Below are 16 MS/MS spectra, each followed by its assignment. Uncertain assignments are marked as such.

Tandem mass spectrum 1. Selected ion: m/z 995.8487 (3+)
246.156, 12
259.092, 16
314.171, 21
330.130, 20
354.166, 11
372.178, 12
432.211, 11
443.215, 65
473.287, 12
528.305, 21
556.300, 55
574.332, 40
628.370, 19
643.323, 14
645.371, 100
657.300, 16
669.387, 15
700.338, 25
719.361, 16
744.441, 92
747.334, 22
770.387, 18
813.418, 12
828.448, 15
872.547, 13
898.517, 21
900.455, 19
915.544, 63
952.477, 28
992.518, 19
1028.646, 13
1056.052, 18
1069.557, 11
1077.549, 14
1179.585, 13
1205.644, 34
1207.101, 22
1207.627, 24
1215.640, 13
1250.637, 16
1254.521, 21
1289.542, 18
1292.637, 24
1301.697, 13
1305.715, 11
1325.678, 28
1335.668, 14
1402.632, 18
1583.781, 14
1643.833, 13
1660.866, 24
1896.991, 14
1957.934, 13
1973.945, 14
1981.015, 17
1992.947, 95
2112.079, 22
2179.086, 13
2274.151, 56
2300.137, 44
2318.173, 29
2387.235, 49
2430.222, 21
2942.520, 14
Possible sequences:
- LAEEIIYGAEHVSTGASNDIK[Carbamyl]VATNLAR | probable
Modifications: carbamylation on K21
Cleavages seen: 14 of 27
Protein match: ATP-dependent zinc metalloprotease FtsH (ftsH, A0ABD0BT32)
Annotation: y2 = 246.156 | internal EE = 259.092 | b3 = 314.171 | internal AEE = 330.130 | internal EEI-H2O = 354.166 | internal EEI = 372.178 | b4 = 443.215 | y4 = 473.287 | a5 = 528.305 | b5 = 556.300 | y5 = 574.332 | y6 = 645.371 | b6 = 669.387 | y7 = 744.441 | y8-NH3 = 898.517 | y8 = 915.544 | y21++ = 1077.549 | y23-NH3++ = 1207.101 | y23++ = 1215.640 | b12 = 1325.678 | y16-NH3 = 1643.833 | y16 = 1660.866 | y18 = 1896.991 | b19 = 1957.934 | y22-NH3 = 2300.137 | y23 = 2430.222

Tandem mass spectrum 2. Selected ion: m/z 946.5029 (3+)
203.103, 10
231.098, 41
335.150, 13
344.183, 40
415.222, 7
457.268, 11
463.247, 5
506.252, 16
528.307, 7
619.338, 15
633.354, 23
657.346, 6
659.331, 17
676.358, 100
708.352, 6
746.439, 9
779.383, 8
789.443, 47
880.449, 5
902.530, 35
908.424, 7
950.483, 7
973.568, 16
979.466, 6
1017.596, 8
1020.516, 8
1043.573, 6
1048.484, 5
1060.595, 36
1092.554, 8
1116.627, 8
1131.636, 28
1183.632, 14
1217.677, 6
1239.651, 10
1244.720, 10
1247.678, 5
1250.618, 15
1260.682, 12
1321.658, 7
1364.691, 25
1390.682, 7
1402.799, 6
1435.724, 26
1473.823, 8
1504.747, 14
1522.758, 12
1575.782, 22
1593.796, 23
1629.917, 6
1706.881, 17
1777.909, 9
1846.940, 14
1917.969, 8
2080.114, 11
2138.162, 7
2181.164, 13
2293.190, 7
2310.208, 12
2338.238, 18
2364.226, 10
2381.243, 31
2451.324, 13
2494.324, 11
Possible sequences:
- TEIIAETGAGQHGVASALASALLGLK[Carbamyl]C[Carbamidomethyl]R | probable
Modifications: carbamylation on K26 and carbamidomethylation on C27
Cleavages seen: 20 of 27
Annotation: a2 = 203.103 | b2 = 231.098 | y2 = 335.150 | b3 = 344.183 | internal IAET = 415.222 | b4 = 457.268 | y3 = 506.252 | b5 = 528.307 | y4 = 619.338 | b6 = 657.346 | y5-NH3 = 659.331 | y5 = 676.358 | y6 = 789.443 | b19-H2O++ = 880.449 | y7 = 902.530 | y8 = 973.568 | y9-NH3 = 1043.573 | y9 = 1060.595 | y10 = 1131.636 | y11 = 1244.720 | y25++ = 1247.678 | b14 = 1364.691 | y13 = 1402.799 | b15 = 1435.724 | y14 = 1473.823 | b16-H2O = 1504.747 | b16 = 1522.758 | b17-H2O = 1575.782 | b17 = 1593.796 | y16 = 1629.917 | b18 = 1706.881 | b19 = 1777.909 | b20-H2O = 1846.940 | b21-H2O = 1917.969 | y21 = 2080.114 | y22 = 2181.164 | y23-NH3 = 2293.190 | y23 = 2310.208 | y24-NH3 = 2364.226 | y24 = 2381.243 | y25 = 2494.324

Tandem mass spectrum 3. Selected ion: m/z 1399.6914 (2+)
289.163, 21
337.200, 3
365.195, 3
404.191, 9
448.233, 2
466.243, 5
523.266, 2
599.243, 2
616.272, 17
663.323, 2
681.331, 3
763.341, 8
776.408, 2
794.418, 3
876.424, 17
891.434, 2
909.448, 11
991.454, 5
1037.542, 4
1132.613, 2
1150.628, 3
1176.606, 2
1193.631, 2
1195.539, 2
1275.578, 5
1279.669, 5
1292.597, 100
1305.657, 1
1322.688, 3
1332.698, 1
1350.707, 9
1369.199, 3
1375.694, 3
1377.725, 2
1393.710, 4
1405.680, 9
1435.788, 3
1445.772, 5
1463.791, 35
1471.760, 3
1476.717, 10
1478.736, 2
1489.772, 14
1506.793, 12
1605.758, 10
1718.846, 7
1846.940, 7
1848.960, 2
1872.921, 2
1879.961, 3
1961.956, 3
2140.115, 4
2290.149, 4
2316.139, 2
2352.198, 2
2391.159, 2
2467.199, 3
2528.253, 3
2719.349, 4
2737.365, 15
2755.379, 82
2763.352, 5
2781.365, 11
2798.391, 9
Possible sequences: no reliable match

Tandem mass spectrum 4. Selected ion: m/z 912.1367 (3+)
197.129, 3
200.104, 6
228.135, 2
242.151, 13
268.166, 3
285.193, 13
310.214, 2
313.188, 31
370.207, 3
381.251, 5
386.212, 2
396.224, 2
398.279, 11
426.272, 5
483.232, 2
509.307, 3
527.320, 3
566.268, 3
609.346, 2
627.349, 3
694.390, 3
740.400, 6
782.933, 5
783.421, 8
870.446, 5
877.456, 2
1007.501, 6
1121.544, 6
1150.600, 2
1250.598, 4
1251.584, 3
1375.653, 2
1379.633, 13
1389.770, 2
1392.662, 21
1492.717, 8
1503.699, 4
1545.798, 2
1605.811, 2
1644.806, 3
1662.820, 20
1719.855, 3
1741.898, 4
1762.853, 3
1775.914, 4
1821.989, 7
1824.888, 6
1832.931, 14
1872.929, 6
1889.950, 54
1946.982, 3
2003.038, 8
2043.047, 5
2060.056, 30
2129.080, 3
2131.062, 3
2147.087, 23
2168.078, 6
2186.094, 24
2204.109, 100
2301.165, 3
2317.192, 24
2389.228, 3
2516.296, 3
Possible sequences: unassigned

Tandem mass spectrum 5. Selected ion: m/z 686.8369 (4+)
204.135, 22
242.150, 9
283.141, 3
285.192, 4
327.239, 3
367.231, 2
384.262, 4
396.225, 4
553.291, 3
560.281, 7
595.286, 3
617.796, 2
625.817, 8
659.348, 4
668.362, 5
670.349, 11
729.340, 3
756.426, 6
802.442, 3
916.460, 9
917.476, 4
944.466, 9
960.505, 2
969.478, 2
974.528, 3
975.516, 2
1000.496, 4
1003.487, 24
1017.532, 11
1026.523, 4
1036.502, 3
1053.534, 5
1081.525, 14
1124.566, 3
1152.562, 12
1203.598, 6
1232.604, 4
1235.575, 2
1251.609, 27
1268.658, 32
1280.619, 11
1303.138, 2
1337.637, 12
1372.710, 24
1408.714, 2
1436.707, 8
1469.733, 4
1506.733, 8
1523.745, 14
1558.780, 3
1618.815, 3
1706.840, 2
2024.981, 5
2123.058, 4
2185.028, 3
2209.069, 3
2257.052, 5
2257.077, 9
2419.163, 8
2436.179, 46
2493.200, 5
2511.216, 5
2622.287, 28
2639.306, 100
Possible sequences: unassigned

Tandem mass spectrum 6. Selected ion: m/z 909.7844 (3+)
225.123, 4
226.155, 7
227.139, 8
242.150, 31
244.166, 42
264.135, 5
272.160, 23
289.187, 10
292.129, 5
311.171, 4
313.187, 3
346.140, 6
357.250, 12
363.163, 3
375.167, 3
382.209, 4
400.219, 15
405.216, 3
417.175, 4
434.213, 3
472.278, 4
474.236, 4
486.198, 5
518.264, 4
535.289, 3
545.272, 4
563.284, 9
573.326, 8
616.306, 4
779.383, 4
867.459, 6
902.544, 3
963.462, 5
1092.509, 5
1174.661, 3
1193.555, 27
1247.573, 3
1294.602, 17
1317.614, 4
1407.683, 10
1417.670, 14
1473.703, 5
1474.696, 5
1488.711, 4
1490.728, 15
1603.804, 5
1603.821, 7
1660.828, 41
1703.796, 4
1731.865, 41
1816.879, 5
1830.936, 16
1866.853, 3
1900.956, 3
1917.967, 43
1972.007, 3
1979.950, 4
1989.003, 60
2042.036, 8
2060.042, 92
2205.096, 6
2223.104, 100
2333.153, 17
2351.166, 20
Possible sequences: none found

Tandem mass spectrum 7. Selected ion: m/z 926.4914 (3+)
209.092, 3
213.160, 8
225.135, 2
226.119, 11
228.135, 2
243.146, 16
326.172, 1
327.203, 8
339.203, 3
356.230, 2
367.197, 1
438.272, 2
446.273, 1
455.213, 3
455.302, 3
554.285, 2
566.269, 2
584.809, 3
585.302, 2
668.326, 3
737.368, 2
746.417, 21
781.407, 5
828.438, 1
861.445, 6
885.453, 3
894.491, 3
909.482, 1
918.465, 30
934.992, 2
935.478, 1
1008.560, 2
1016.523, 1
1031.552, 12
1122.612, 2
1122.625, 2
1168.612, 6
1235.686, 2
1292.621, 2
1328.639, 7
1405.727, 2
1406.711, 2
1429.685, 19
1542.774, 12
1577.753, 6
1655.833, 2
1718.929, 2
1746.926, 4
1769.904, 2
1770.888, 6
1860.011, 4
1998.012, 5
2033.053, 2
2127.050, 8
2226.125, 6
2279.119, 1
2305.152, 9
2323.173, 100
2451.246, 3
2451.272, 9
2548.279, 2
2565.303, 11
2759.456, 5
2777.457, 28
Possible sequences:
- VLNKPVEEVNIITC[Carbamidomethyl]HLGN[Deamidated]GGSVSAIR | confident
Modifications: carbamidomethylation on C14 and deamidation on N18
Cleavages seen: 18 of 25
Protein match: Acetate kinase (ackA, A0ABD0BSG2)
Annotation: b2 = 213.160 | internal LN = 228.135 | internal NK = 243.146 | internal PVE = 326.172 | b3 = 327.203 | internal LNK = 356.230 | b4-NH3 = 438.272 | y4 = 446.273 | internal PVEE = 455.213 | b4 = 455.302 | internal PVEEV = 554.285 | y12++ = 584.809 | internal PVEEVN = 668.326 | y8 = 746.417 | y16++ = 828.438 | y9 = 861.445 | y17++ = 885.453 | y10 = 918.465 | y18++ = 934.992 | b18++ = 1016.523 | y11 = 1031.552 | b10 = 1122.612 | y12 = 1168.612 | y13 = 1328.639 | y14 = 1429.685 | y15 = 1542.774 | a15 = 1718.929 | b15 = 1746.926 | y17 = 1769.904 | b16 = 1860.011 | y19 = 1998.012 | y20 = 2127.050 | y21 = 2226.125 | y22-H2O = 2305.152 | y22 = 2323.173 | y23 = 2451.272 | y24-NH3 = 2548.279 | y24 = 2565.303 | parent = 2777.457

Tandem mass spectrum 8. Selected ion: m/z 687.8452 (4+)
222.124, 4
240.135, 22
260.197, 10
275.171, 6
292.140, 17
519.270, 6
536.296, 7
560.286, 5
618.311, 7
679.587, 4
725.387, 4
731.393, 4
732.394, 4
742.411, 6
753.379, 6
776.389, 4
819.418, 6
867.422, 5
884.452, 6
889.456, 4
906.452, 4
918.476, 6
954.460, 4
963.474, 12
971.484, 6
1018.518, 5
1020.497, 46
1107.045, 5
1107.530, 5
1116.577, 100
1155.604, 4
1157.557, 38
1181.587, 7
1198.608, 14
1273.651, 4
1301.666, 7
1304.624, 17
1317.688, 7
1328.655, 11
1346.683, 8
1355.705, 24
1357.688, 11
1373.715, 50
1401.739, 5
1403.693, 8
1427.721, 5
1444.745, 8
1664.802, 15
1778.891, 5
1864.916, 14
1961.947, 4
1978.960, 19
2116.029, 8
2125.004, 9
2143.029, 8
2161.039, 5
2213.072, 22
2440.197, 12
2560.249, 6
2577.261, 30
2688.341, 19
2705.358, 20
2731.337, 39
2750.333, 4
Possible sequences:
- [Carbamyl]-KHNLPHNSLNFVFHGGSGSSAQEIK | possible
- K[Carbamyl]HNLPHNSLNFVFHGGSGSSAQEIK | unlikely
The doubt is over which residue is modified.
Annotation (best match): y2 = 260.197 | b2-NH3 = 292.140 | b4-NH3 = 519.270 | b4 = 536.296 | b6-NH3 = 753.379 | y8 = 819.418 | b7-NH3 = 867.422 | b7 = 884.452 | y17++ = 889.456 | y9 = 906.452 | b8-NH3 = 954.460 | y10 = 963.474 | b8 = 971.484 | y11 = 1020.497 | y21++ = 1107.045 | b21-H2O++ = 1107.530 | y12 = 1157.557 | b10-NH3 = 1181.587 | b10 = 1198.608 | y13 = 1304.624 | b11-NH3 = 1328.655 | y14 = 1403.693 | b12-NH3 = 1427.721 | b12 = 1444.745 | y16 = 1664.802 | y18 = 1864.916 | y19-NH3 = 1961.947 | y19 = 1978.960 | y20 = 2116.029 | b20-H2O = 2143.029 | b20 = 2161.039 | y21 = 2213.072 | y23 = 2440.197 | y24-NH3 = 2560.249 | y24 = 2577.261

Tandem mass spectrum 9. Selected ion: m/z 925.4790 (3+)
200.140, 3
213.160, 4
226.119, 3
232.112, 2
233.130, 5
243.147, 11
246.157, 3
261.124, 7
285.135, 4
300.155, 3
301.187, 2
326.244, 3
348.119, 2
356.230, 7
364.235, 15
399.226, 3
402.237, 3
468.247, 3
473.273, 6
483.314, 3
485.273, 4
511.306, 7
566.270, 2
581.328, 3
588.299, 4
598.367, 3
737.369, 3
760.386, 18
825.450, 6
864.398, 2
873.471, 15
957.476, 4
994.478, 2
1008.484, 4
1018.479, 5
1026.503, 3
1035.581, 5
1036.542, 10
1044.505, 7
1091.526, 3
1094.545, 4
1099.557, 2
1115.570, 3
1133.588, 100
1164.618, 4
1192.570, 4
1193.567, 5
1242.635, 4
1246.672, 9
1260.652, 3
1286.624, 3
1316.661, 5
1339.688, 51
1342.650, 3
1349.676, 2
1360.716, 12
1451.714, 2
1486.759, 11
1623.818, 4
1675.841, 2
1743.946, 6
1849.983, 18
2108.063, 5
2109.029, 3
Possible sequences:
- AK[Carbamyl]IELSSAQQTDVNLPYITADATGPK | probable
- [Carbamyl]-AKIELSSAQQTDVNLPYITADATGPK | unlikely
The doubt is over which residue is modified.
Modifications: carbamylation on K2
Cleavages seen: 14 of 25
Protein match: Chaperone protein DnaK (dnaK, A0A156Q0I9)
Annotation (best match): b2-NH3 = 226.119 | internal PY-CO = 233.130 | b2 = 243.147 | internal PY = 261.124 | y3 = 301.187 | b3 = 356.230 | y4 = 402.237 | b4-NH3 = 468.247 | y5 = 473.273 | b4 = 485.273 | b5-NH3 = 581.328 | y6 = 588.299 | y8 = 760.386 | b8-H2O = 825.450 | y9 = 873.471 | y18-H2O++ = 957.476 | y10 = 1036.542 | y11-H2O = 1115.570 | y11 = 1133.588 | y12 = 1246.672 | y13 = 1360.716 | b15-H2O = 1623.818 | y16 = 1675.841

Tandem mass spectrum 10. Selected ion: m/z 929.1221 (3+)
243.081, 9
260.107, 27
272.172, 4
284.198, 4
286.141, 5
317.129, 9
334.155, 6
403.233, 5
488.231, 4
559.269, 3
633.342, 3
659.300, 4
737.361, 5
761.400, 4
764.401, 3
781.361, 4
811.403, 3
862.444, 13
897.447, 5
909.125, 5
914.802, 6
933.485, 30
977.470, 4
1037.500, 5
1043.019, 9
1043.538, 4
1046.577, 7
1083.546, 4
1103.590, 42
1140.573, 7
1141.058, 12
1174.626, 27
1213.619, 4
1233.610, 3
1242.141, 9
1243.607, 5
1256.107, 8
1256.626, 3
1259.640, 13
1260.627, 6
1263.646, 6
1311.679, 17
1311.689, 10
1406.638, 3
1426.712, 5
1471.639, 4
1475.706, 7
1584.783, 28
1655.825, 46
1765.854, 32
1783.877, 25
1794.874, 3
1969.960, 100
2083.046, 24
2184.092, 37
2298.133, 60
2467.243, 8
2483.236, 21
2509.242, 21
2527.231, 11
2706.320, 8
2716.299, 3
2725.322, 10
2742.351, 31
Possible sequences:
- MQGK[Carbamyl]NTLWQAGTDHAGIATQMVVER | probable
Modifications: carbamylation on K4
Cleavages seen: 19 of 24
Protein match: Valine--tRNA ligase (valS, A0AA42UA82)
Annotation: b2-NH3 = 243.081 | b2 = 260.107 | b3 = 317.129 | y3 = 403.233 | b4 = 488.231 | y5 = 633.342 | y6 = 761.400 | y7 = 862.444 | y8 = 933.485 | y9 = 1046.577 | y20-H2O++ = 1083.546 | y10 = 1103.590 | y21-H2O++ = 1140.573 | y21-NH3++ = 1141.058 | y11 = 1174.626 | y23++ = 1263.646 | y12 = 1311.679 | y13 = 1426.712 | y15 = 1584.783 | y16 = 1655.825 | y17-H2O = 1765.854 | y17 = 1783.877 | y18 = 1969.960 | y19 = 2083.046 | y20 = 2184.092 | y21 = 2298.133 | y23-NH3 = 2509.242

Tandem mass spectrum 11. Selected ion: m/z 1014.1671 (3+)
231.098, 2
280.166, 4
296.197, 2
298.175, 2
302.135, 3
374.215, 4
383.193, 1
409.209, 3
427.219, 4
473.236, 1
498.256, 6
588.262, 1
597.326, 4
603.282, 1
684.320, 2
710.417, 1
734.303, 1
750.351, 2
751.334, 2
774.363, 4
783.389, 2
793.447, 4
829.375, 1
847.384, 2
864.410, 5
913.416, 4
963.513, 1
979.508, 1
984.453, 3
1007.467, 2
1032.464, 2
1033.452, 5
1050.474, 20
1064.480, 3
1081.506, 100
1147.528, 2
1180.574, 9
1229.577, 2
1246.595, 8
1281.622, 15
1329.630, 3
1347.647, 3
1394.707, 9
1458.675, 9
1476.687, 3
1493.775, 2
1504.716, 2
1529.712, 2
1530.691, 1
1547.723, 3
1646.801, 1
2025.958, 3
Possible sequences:
- [Carbamyl]-KTAEDYLGEPVTEAVITVPAYFNDAQR | probable
Modifications: carbamylation on the N-terminus
Cleavages seen: 18 of 26
Annotation: internal TE = 231.098 | internal PVT-H2O = 280.166 | internal PVT = 298.175 | internal TAE = 302.135 | y3 = 374.215 | internal GEPV = 383.193 | internal EPVT = 427.219 | b4 = 473.236 | internal PVTEA = 498.256 | b5 = 588.262 | internal PVTEAV = 597.326 | y5 = 603.282 | b6-NH3 = 734.303 | y6 = 750.351 | b14++ = 774.363 | b7-NH3 = 847.384 | b7 = 864.410 | y7 = 913.416 | y8 = 984.453 | b9-H2O = 1032.464 | b9-NH3 = 1033.452 | b9 = 1050.474 | y9-NH3 = 1064.480 | y9 = 1081.506 | b10 = 1147.528 | y10 = 1180.574 | b11-NH3 = 1229.577 | b11 = 1246.595 | y11 = 1281.622 | b12-H2O = 1329.630 | b12 = 1347.647 | y12 = 1394.707 | b13-H2O = 1458.675 | b13 = 1476.687 | y13 = 1493.775 | b14-H2O = 1529.712 | b14-NH3 = 1530.691 | b14 = 1547.723 | b15 = 1646.801

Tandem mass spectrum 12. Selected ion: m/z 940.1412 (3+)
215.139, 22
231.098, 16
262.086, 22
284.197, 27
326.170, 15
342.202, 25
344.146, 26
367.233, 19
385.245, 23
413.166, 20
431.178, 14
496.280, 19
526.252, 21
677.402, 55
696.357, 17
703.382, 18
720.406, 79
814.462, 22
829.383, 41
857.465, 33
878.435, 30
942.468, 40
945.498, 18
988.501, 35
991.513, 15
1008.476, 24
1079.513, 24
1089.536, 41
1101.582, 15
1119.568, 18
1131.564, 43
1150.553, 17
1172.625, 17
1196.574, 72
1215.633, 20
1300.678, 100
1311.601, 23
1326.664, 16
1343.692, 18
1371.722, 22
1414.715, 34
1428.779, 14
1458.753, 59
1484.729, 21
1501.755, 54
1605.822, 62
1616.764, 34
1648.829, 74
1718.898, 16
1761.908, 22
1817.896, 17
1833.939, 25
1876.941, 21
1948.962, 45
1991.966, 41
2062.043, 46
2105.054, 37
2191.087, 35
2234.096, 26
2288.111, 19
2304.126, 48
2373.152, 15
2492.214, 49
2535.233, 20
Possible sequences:
- GLLTEAELDDIFSAQNLMHPAYK[Carbamyl]AK | probable
Modifications: carbamylation on K23
Cleavages seen: 15 of 24
Annotation: b3 = 284.197 | internal LDD = 344.146 | b4-H2O = 367.233 | b4 = 385.245 | internal TEAE = 431.178 | b5-H2O = 496.280 | b7-H2O = 696.357 | y6-NH3 = 703.382 | y6 = 720.406 | y7 = 857.465 | y8 = 988.501 | b20-H2O++ = 1089.536 | y9 = 1101.582 | y10 = 1215.633 | y11-NH3 = 1326.664 | y11 = 1343.692 | y13-NH3 = 1484.729 | y13 = 1501.755 | y14 = 1648.829 | y15 = 1761.908 | y16 = 1876.941 | y17 = 1991.966 | y18 = 2105.054 | y19 = 2234.096 | y20-NH3 = 2288.111 | y22 = 2535.233

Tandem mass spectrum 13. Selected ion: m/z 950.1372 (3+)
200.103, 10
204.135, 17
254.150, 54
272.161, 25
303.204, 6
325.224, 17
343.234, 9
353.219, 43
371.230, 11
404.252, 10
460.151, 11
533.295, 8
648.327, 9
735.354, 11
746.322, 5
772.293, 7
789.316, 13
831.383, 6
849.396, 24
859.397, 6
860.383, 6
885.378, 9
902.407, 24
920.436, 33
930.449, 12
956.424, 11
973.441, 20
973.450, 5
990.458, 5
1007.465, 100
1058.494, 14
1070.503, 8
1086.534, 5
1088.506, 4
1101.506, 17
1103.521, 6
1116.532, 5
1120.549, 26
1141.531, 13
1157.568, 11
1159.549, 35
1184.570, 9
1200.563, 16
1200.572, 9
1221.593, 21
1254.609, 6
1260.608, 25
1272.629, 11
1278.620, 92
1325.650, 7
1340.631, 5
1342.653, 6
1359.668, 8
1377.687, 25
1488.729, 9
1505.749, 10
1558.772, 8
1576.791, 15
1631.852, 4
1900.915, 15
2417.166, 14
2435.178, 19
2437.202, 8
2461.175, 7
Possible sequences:
- ALSVPC[Carbamidomethyl]SDSK[Carbamyl]AIAQVGTISANSDETVGK | probable
Modifications: carbamidomethylation on C6 and carbamylation on K10
Cleavages seen: 19 of 27
Annotation: internal AQ = 200.103 | y2 = 204.135 | b3-H2O = 254.150 | b3 = 272.161 | y3 = 303.204 | a4 = 343.234 | b4-H2O = 353.219 | b4 = 371.230 | y4 = 404.252 | internal PC[Carbamidomethyl]SD = 460.151 | y5 = 533.295 | y6 = 648.327 | y7 = 735.354 | y8-H2O = 831.383 | y8 = 849.396 | y9 = 920.436 | y10 = 1007.465 | b10-H2O = 1070.503 | b10 = 1088.506 | y11-NH3 = 1103.521 | y11 = 1120.549 | b11-H2O = 1141.531 | b11 = 1159.549 | y12 = 1221.593 | b12-H2O = 1254.609 | y13-H2O = 1260.608 | b12 = 1272.629 | y13 = 1278.620 | b13-H2O = 1325.650 | b27-H2O++ = 1342.653 | y14-H2O = 1359.668 | y14 = 1377.687 | y15-NH3 = 1488.729 | y15 = 1505.749 | y16-H2O = 1558.772 | y16 = 1576.791 | y24-NH3 = 2461.175

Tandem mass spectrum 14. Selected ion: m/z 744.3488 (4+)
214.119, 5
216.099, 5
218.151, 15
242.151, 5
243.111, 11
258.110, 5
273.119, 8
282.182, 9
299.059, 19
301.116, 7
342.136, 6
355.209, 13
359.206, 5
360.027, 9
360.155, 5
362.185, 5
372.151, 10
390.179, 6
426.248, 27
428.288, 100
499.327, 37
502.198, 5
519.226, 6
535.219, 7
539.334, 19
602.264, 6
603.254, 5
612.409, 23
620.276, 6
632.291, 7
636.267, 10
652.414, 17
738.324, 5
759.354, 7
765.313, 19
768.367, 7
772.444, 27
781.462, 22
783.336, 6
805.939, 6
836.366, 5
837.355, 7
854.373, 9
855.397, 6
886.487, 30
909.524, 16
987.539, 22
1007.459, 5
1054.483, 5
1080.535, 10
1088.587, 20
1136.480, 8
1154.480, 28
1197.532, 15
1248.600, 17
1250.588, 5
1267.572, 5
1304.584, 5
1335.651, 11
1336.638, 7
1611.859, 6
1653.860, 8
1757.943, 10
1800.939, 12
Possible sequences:
- GANFETYAGQDIVSNASC[Carbamidomethyl]TTNC[Carbamidomethyl]LAPLAK as its M+1 isotope | confident
Modifications: carbamidomethylation on C18 and carbamidomethylation on C22
Cleavages seen: 18 of 27
Annotation: internal TN = 216.099 | y2 = 218.151 | b3 = 243.111 | internal SNA = 273.119 | internal LAP = 282.182 | internal GQD = 301.116 | internal SNAS = 360.155 | a4 = 362.185 | internal AGQD = 372.151 | b4 = 390.179 | y4 = 428.288 | y5 = 499.327 | b5-NH3 = 502.198 | b5 = 519.226 | b6-H2O = 602.264 | y6 = 612.409 | b6 = 620.276 | y7 = 772.444 | b7 = 783.336 | b8-H2O = 836.366 | b8-NH3 = 837.355 | b8 = 854.373 | y8 = 886.487 | y9 = 987.539 | y10 = 1088.587 | b11-H2O = 1136.480 | b11 = 1154.480 | y11 = 1248.600 | b12 = 1267.572 | y12 = 1335.651

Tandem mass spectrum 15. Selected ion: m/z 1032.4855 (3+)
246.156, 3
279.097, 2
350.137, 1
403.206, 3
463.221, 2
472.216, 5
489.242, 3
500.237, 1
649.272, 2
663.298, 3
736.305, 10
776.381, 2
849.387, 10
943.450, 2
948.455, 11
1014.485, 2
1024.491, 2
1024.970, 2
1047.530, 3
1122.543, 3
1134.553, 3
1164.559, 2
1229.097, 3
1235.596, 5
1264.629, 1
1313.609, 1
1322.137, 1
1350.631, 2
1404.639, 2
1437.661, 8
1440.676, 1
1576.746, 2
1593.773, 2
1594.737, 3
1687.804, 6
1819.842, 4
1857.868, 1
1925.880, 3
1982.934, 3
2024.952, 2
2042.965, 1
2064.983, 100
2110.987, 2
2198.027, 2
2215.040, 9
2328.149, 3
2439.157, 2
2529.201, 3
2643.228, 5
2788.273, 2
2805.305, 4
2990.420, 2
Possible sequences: not identified

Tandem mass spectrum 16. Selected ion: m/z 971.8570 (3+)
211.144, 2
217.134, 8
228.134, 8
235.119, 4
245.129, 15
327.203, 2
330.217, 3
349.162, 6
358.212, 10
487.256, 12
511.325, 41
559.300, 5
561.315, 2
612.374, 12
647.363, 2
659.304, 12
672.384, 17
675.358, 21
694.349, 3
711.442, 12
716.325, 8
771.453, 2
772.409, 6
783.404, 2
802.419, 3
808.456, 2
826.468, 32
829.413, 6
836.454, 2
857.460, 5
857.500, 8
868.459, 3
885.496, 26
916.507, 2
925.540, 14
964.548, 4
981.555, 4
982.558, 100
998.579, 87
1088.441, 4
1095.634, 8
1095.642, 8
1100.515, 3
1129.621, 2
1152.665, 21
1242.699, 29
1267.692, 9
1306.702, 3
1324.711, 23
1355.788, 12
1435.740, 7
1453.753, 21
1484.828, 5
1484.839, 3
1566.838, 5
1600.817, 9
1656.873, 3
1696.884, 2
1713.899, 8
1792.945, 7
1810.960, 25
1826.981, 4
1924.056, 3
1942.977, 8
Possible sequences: unassigned

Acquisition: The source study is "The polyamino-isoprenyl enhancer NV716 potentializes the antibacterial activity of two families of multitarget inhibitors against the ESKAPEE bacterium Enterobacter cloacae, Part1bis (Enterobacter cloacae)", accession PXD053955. Species: Enterobacter cloacae. Digested with trypsin. The instrument in this experiment was Q Exactive Plus. Processing: isotope clusters collapsed and converted to charge 1; other peaks left as measured.